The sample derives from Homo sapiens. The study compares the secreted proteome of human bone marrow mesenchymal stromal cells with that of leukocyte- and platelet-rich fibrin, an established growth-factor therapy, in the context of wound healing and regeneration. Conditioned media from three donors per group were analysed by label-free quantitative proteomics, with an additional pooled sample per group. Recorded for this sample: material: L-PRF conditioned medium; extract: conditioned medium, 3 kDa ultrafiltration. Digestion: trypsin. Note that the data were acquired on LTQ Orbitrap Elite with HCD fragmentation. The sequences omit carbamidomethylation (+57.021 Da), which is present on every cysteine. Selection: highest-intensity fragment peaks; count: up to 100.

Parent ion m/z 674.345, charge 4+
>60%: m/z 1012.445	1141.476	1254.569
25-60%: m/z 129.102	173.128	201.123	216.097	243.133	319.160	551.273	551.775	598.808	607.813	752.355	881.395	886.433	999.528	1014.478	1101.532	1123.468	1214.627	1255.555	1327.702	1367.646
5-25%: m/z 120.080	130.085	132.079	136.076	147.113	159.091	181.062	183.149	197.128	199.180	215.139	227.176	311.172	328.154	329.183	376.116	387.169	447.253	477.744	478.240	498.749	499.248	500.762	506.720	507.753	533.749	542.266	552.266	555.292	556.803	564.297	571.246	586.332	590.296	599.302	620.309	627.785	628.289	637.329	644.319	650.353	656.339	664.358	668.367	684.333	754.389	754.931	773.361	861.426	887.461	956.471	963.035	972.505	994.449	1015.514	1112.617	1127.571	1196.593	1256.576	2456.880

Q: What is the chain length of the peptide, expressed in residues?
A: 23 amino acid residues.

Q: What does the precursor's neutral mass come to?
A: 2693.351 Da, obtained as 4 × (m/z − 1.00728).

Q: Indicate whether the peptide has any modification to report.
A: Yes, it has oxidation to kynurenine on W19.

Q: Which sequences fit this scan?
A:
  ISQLTRMGPTELLIEMEDW(kyn)KGDK, 0.90

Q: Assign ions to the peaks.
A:
129.102 → y1-H2O
130.085 → y1-NH3
147.113 → y1
159.091 → immonium W
173.128 → a2
197.128 → int(LT-H2O)
199.180 → int(LL-CO)
201.123 → b2
215.139 → int(LT)
216.097 → int(SQ)
227.176 → int(LL)
243.133 → int(EL)
311.172 → b3-H2O
319.160 → y3
329.183 → b3
376.116 → int(MED)
387.169 → int(MGPT)
447.253 → y4
506.720 → y8++
571.246 → y9++
598.808 → b11-H2O++
599.302 → b11-NH3++
607.813 → b11++
620.309 → y5-NH3
627.785 → y10++
628.289 → y10++ isotope
637.329 → y5
664.358 → b12++
684.333 → y11++
752.355 → y6
881.395 → y7
887.461 → b8
994.449 → y8-H2O
1012.445 → y8
1123.468 → y9-H2O
1141.476 → y9
1196.593 → b11-H2O
1214.627 → b11
1254.569 → y10
1327.702 → b12
1367.646 → y11

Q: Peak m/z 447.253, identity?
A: Ion y4 is the peak at m/z 447.253: the last 4 residues (KGDK), charge 1+.

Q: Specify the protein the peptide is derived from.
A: Fibrinogen beta chain (FGB, P02675), residues 329 to 351.

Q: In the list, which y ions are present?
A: y1, y3, y4, y5, y6, y7, y8, y9, y10 and y11.

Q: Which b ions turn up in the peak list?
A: b2, b3, b8, b11 and b12.